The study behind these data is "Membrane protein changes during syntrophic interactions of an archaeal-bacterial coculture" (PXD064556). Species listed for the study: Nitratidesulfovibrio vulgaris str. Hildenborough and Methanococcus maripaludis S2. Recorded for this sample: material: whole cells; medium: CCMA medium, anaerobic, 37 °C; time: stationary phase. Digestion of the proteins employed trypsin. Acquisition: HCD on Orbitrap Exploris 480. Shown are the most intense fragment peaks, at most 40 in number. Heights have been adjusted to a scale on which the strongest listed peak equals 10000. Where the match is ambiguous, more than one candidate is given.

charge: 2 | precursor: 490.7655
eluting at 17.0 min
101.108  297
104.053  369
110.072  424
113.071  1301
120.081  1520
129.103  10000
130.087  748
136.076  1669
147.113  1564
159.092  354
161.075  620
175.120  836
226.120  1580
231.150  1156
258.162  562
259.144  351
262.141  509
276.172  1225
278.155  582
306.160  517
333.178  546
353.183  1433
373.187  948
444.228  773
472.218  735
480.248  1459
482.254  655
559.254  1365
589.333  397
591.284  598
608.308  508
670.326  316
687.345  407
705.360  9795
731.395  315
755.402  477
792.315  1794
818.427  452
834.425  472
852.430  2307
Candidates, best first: {"KFPQFADK": "99%"}
Modifications: none
Elemental formula: C47H69N11O12
Monoisotopic mass: 979.5127 Da
Precursor mass error: +3.8 ppm
Bond coverage: 7 of 7
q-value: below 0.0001
From protein: Oligopeptide/dipeptide ABC transporter, periplasmic oligopeptide/dipeptide-binding protein (DVU_0169, Q72FP4)
Peak labels:
101.108  297 "a1"
104.053  369 "?"
110.072  424 "?"
113.071  1301 "?"
120.081  1520 "imm(F)"
129.103  10000 "y1-18"
130.087  748 "y1-17"
136.076  1669 "?"
147.113  1564 "y1"
159.092  354 "?"
161.075  620 "?"
175.120  836 "?"
226.120  1580 "internal PQ"
231.150  1156 "?"
258.162  562 "b2-18"
259.144  351 "b2-17"
262.141  509 "y2"
276.172  1225 "b2"
278.155  582 "?"
306.160  517 "?"
333.178  546 "y3"
353.183  1433 "y6^2"
373.187  948 "internal FPQ"
444.228  773 "internal PQFA"
472.218  735 "?"
480.248  1459 "y4"
482.254  655 "p-17^2"
559.254  1365 "internal PQFAD"
589.333  397 "?"
591.284  598 "y5-17"
608.308  508 "y5"
670.326  316 "?"
687.345  407 "y6-18"
705.360  9795 "y6"
731.395  315 "?"
755.402  477 "?"
792.315  1794 "?"
818.427  452 "?"
834.425  472 "b7"
852.430  2307 "y7"